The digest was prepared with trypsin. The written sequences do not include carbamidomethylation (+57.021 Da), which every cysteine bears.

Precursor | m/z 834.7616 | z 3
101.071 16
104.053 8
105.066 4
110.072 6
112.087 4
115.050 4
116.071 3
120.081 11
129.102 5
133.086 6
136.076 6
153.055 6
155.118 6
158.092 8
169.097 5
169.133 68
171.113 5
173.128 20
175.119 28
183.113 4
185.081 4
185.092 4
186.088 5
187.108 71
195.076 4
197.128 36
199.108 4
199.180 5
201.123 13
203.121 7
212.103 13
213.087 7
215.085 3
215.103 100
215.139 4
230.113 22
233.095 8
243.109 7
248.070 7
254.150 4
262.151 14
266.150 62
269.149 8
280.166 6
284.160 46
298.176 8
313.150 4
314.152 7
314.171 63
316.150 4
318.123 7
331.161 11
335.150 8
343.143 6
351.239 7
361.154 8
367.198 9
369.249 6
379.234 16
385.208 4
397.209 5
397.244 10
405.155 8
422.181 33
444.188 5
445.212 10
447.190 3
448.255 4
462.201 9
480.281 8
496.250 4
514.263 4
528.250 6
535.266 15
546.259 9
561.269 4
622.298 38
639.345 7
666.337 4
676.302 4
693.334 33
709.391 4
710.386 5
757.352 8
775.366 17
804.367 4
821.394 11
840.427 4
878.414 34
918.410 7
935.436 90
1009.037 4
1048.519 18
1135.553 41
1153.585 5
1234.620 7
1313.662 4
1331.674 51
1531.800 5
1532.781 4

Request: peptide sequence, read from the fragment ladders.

The precursor sits at m/z 834.7616 with charge 3+, so the neutral mass is 2501.263 Da.

The y series goes from the C-terminus, and its starting value is water plus a proton (19.018):
y1 175.119: +156.101 = R
y2 335.150: +160.031 = C(+57.02)
y3 422.181: +87.031 = S
y4 535.266: +113.085 = L/I
y5 622.298: +87.032 = S
y6 693.334: +71.036 = A
y7 821.394: +128.060 = Q
y8 878.414: +57.020 = G
y9 935.436: +57.022 = G
y10 1048.519: +113.083 = L/I
y11 1135.553: +87.034 = S
y12 1234.620: +99.067 = V
y13 1331.674: +97.054 = P
y15 1531.800: +200.126 = perhaps L/I + S, or T + V (order unknown)
Between the last y ion and the whole peptide (MH+): 970.47 = a gap that this step does not resolve

Reading the b ions from the N-terminus, with a proton (1.007) as the start:
b2 215.103: +214.096 = perhaps D + V (order unknown)
b3 314.171: +99.068 = V
b4 445.212: +131.041 = M
b5 546.259: +101.047 = T
b7 775.366: +229.107 = perhaps Q + T (order unknown)

From b 775.366, y 1531.800 and the neutral mass: 196.11 = perhaps P + V (order unknown)

Reading, N- to C-terminus: <gap 214.096>VMT<gap 229.107><gap 196.11><gap 200.126>PVSLGGQASLSCR (unresolved stretches are given as masses). L is written for L/I.

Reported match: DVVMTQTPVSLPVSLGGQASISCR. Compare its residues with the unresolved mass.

The gap of 214.096 is DV, calculated 214.095.
The gap of 229.107 is QT, calculated 229.106.
The gap of 196.11 is PV, calculated 196.121.
The gap of 200.126 is SL, calculated 200.116.
Its calculated mass is 2501.262 Da, and the precursor gives 2501.263.

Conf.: confident, 99%
Fragment matches:
  101.07 imm Q
  104.05 imm M
  112.09 imm R-17
  115.05 int GG
  158.09 y_1-17
  169.13 int PV-28
  171.11 int LG
  173.13 int SL-28
  175.12 y_1
  183.11 int SL-18
  186.09 int GQ
  187.11 a_2
  197.13 int PV
  199.11 int TP
  201.12 int SL
  212.10 int TQ-18
  215.09 int MT-18
  215.10 b_2
  230.11 int TQ
  233.10 int MT
  243.11 int GGQ
  248.07 int SC
  266.15 int PVS-18
  280.17 int TPV-18
  284.16 int PVS
  298.18 int TPV
  313.15 int TQT-18
  314.17 b_3
  318.12 y_2-17
  331.16 int TQT
  335.15 y_2
  343.14 int MTQ-18
  361.15 int MTQ
  385.21 int TPVS
  397.24 int PVSL
  405.16 y_3-17
  422.18 y_3
  445.21 b_4
  462.20 int MTQT
  528.25 b_5-18
  535.27 y_4
  546.26 b_5
  622.30 y_5
  666.34 y_13^2
  676.30 y_6-17
  693.33 y_6
  757.35 b_7-18
  775.37 b_7
  804.37 y_7-17
  821.39 y_7
  878.41 y_8
  918.41 y_9-17
  935.44 y_9
  1048.52 y_10
  1135.55 y_11
  1153.59 b_11-18
  1234.62 y_12
  1313.66 y_13-18
  1331.67 y_13
  1531.80 y_15